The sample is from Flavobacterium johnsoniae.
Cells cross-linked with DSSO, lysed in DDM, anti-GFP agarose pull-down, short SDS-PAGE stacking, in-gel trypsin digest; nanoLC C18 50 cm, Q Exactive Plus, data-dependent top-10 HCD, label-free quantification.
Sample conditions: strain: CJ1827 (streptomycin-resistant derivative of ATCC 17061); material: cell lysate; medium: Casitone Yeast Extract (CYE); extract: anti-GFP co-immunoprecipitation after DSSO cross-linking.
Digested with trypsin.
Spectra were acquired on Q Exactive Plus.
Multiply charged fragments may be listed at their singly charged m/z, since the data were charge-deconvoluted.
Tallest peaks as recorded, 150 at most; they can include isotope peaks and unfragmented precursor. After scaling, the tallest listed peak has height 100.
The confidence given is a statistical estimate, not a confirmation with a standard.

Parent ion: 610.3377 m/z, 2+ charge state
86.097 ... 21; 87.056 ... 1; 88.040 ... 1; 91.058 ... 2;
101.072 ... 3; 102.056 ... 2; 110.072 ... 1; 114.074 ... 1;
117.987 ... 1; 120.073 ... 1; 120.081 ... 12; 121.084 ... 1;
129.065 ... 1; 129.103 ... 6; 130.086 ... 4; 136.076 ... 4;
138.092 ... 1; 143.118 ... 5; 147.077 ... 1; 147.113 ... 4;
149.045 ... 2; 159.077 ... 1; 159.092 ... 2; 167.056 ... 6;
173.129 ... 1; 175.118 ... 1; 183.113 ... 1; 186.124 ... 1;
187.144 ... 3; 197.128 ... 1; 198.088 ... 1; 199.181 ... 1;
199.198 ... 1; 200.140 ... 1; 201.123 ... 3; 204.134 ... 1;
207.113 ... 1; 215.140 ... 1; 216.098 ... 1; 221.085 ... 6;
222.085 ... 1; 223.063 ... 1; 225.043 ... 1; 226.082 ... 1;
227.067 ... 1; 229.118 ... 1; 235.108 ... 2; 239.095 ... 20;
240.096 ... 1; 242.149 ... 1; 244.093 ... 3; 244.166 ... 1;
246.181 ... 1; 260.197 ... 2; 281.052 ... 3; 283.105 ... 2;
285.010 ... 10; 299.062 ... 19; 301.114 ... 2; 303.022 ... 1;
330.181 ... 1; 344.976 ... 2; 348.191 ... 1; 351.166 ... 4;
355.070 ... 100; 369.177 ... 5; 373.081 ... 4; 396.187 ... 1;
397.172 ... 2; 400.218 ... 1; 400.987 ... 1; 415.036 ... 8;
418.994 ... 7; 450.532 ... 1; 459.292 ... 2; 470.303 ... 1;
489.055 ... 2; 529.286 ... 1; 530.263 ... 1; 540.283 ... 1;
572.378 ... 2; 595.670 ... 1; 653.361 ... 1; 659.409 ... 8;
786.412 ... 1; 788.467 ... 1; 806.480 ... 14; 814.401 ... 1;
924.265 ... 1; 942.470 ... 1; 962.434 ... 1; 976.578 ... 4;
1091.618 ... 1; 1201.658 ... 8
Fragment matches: 147.113 [y1 +K], 260.197 [y2 +I], 459.292 [y4 +AQ], 572.378 [y5 +L], 659.409 [y6 +S], 806.480 [y7 +F], 976.578 [y9 +GI], 1091.618 [y10 +D], 244.093 [b2 +QD], 301.114 [b3 +G], 129.103 [y1-H2O], 130.086 [y1-NH3], 788.467 [y7-H2O], 226.082 [b2-H2O], 227.067 [b2-NH3], 283.105 [b3-H2O], 396.187 [b4-H2O], 397.172 [b4-NH3], 814.401 [b8-H2O], 942.470 [b9-H2O], 101.072 [a1], 216.098 [a2], 330.181 [int IFS-H2O], 348.191 [int IFS], 400.218 [int SLAQ], 86.097 [immonium L/I], 88.040 [immonium D], 120.081 [immonium F], 121.084 [immonium F isotope]
Top hit: QDGIFSLAQIK (99%)
Modifications: none | Share of listed intensity explained: 28% | Cleavages seen: 9 of 10 | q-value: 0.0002 | Species: Flavobacterium johnsoniae | Residues the ladder does not order: A8-Q9